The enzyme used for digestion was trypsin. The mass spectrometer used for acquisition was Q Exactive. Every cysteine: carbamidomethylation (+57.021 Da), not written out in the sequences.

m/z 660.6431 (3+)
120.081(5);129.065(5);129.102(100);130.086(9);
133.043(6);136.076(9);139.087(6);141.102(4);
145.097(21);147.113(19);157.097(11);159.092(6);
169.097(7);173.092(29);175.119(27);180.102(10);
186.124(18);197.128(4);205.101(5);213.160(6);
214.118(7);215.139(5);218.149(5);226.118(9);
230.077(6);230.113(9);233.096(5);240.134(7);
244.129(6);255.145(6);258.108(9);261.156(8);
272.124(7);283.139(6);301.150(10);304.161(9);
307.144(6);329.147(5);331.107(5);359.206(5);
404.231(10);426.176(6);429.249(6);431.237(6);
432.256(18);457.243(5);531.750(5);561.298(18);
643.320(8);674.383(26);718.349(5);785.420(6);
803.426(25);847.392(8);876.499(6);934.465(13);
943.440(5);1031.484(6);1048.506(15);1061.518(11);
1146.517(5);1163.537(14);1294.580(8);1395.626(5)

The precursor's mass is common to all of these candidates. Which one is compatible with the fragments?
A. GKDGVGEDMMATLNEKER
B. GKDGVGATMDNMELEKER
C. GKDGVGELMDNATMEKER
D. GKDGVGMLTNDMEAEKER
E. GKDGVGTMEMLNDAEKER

It is B, GKDGVGATMDNMELEKER.

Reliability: 0.99
Marked peaks: 175.119 is y1 | 674.383 is y5 | 803.426 is y6 | 432.256 is y3 | 186.124 is b2 | 561.298 is y4 | 1048.506 is y8 | 1163.537 is y9 | 934.465 is y7 | 301.150 is b3 | 230.113 is int GAT | 304.161 is y2 | 1294.580 is y10 | 169.097 is b2-17 | 214.118 is int GVG | 272.124 is int DGV | 785.420 is y6-18 | 1031.484 is y8-17 | 283.139 is b3-18 | 329.147 is int DGVG | 457.243 is b5 | 1395.626 is y11 | 1146.517 is y9-17